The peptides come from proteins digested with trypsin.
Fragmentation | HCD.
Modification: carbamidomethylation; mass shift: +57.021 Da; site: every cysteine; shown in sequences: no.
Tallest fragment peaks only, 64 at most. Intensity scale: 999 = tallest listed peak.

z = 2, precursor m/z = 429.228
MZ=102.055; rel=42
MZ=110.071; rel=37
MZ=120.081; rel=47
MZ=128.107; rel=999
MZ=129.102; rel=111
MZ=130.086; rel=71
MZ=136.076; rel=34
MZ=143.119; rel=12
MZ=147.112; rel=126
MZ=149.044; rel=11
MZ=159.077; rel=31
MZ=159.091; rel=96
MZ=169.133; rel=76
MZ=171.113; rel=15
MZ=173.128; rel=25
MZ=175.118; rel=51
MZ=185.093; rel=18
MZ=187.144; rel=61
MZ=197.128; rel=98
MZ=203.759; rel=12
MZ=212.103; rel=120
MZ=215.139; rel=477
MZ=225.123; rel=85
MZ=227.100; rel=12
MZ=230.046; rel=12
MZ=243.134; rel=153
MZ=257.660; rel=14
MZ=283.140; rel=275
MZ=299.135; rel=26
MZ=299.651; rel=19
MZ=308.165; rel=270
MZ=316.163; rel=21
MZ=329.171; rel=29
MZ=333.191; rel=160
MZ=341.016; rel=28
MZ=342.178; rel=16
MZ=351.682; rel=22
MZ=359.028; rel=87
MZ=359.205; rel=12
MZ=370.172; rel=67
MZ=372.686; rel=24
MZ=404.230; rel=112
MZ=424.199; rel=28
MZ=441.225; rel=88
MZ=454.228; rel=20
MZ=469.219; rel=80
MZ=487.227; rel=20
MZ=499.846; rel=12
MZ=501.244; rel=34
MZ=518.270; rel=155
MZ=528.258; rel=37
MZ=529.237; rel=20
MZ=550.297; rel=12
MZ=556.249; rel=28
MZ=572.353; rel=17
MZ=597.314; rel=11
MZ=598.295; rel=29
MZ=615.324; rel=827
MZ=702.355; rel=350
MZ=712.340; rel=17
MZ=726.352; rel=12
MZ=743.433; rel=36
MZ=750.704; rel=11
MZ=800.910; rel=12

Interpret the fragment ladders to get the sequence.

Neutral mass 856.441 Da (precursor m/z 429.228, 2+).

y series, C-terminal end first, starting from the mass of water plus a proton (19.018):
y1 147.112: +128.094 = K
y2 333.191: +186.079 = W
y3 404.230: +71.039 = A
y4 518.270: +114.040 = N
y5 615.324: +97.054 = P
y6 702.355: +87.031 = S
From the last y ion to the intact peptide (MH+): 155.09 = L/I with the terminal +42.01

Stepping through the b ions from the N-terminus, beginning from a proton (1.007):
b2 243.134: +242.127 = a gap (could be E + L/I, or K + N, in either order)
b4 454.228: +211.094 = a gap (could be N + P, in either order)
Step from the final b ion to the whole peptide (MH+ - H2O): 385.21 = a stretch that the mass alone does not identify

The sequence assigned to this spectrum is (ac)-LSPNAWK, and its computed mass is 856.444 Da. Caveat: nothing in these steps tells L from I.

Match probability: 99%
Peak assignments: a1 128.107; y1-H2O 129.102; y1-NH3 130.086; y1 147.112; imm W 159.091; int(SP) 185.093; int(PN) 212.103; a2 215.139; b2-H2O 225.123; b2 243.134; int(PNA) 283.140; int(SPN) 299.135; y5-NH3(2+) 299.651; y5(2+) 308.165; y2-NH3 316.163; y2 333.191; y6(2+) 351.682; int(SPNA) 370.172; y3 404.230; b4 454.228; int(PNAW) 469.219; y4-NH3 501.244; y4 518.270; y5-NH3 598.295; y5 615.324; y6 702.355